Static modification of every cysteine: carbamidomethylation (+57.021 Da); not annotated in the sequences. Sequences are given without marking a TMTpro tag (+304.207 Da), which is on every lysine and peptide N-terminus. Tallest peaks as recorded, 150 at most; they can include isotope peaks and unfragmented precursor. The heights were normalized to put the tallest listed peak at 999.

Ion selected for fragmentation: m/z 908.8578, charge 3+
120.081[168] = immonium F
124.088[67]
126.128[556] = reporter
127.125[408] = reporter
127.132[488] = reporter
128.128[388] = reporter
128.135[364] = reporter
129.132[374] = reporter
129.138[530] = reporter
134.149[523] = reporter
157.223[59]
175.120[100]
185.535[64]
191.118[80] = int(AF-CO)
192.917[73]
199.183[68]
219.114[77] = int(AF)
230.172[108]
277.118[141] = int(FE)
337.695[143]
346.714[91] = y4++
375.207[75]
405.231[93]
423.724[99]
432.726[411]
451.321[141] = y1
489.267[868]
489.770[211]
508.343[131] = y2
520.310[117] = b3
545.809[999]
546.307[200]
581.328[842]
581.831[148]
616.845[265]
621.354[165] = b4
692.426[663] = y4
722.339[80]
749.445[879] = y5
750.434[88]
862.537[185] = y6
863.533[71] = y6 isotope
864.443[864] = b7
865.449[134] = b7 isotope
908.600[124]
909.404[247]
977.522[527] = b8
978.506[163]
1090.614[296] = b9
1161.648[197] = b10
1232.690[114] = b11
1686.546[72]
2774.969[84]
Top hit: GSATAGDLLAAFELLQIGPSGK
Match probability: 99%
Modifications: only the fixed ones
Calculated monoisotopic mass: 2723.5355 Da
Error: +5.9 ppm
Intensity explained: 60%
Bond coverage: 12 of 21
Residues the ladder does not order: G1-A3, A5-D7, F12-Q16, P19-S20

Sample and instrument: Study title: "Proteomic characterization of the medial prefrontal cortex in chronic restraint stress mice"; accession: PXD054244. The sample was taken from Mus musculus. Sample details: material: medial prefrontal cortex. The proteins were cleaved with trypsin. The data come from Orbitrap Fusion Lumos.